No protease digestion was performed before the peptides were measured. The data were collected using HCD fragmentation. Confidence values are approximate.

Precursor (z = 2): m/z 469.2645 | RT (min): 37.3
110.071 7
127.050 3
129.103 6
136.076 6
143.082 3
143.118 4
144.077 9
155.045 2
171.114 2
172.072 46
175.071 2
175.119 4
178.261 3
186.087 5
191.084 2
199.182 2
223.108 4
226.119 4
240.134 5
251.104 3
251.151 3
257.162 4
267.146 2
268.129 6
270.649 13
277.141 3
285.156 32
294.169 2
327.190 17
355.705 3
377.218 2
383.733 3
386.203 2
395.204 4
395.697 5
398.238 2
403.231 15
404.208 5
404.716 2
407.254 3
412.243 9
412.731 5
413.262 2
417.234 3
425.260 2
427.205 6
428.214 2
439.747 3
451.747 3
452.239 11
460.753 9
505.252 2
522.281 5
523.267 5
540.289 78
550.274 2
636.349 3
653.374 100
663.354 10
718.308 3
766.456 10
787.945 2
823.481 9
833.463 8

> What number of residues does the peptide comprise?
Its length is 8 residues.

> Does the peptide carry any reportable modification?
Negative.

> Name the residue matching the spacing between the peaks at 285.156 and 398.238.
The residue mass of leucine or isoleucine (L/I) is 113.084, which matches the gap of 113.082.

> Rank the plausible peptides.
NGIIHRDL - confident

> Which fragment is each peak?
110.071	immonium H
143.118	int(GI-CO)
144.077	a2
155.045	b2-NH3
171.114	int(GI)
172.072	b2
251.151	int(IH)
257.162	a3
267.146	b3-H2O
268.129	b3-NH3
270.649	y4 2+
285.156	b3
294.169	int(HR)
327.190	y5 2+
383.733	y6 2+
386.203	y3-NH3
395.204	b7-NH3 2+
398.238	b4
403.231	y3
407.254	int(IHR)
412.243	y7 2+
460.753	prec-NH3 2+
522.281	y4-H2O
523.267	y4-NH3
540.289	y4
636.349	y5-NH3
653.374	y5
766.456	y6
823.481	y7

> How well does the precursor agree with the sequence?
Taking 469.2643 as the calculated m/z, the error equals +0.4 ppm.